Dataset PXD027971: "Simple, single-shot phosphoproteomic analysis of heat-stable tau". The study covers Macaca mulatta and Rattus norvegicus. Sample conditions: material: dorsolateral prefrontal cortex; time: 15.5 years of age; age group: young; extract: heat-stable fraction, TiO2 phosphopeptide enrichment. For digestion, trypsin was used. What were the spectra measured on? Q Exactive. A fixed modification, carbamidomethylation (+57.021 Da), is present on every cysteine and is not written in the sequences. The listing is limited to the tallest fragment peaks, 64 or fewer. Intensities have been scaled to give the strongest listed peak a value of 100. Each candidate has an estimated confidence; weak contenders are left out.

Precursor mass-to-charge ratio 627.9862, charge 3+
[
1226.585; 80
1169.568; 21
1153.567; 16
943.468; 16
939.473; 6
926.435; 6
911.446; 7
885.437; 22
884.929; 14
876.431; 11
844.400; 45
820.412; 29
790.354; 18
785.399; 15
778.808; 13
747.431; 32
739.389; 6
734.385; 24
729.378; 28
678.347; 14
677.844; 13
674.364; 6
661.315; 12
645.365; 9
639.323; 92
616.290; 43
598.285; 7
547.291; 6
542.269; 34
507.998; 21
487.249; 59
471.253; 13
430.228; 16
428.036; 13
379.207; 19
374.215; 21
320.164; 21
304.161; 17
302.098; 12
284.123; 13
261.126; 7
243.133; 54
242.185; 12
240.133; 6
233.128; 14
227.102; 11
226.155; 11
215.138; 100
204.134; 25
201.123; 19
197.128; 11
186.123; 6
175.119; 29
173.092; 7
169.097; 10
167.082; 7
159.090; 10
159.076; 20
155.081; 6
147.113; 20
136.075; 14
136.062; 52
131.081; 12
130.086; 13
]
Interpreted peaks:
  147.113 y1
  204.134 y2
  430.228 y4
  487.249 y5
  616.290 y6
  729.378 y7
  844.400 y8
  943.468 y9
  1169.568 y11
  1226.585 y12
  677.844 y13^2
  734.385 y14^2
  820.412 y16^2
  884.929 y17^2
  243.133 b2
  939.473 b9
  1153.567 b11
  130.086 y1-17
  186.123 y2-18
  598.285 y6-18
  926.435 y9-17
  215.138 a2
  155.081 int GP
  227.102 int PE
  242.185 int LK
  284.123 int GPE
  302.098 int EGD
  678.347 y13^2 isotope
  885.437 y17^2 isotope
Peptide candidates:
1) LEGDLKGPEVDIEGPEGK: confident
PTMs: none
Chemical formula: C81H132N20O31
Theoretical neutral mass: 1880.9367 Da
Precursor mass error: +0.0 ppm
Matched intensity: 54%
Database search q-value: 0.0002
Measured neutral mass: 1880.937 Da
Order not fixed by the main ion series: G3-D4, P8-E9, P15-E16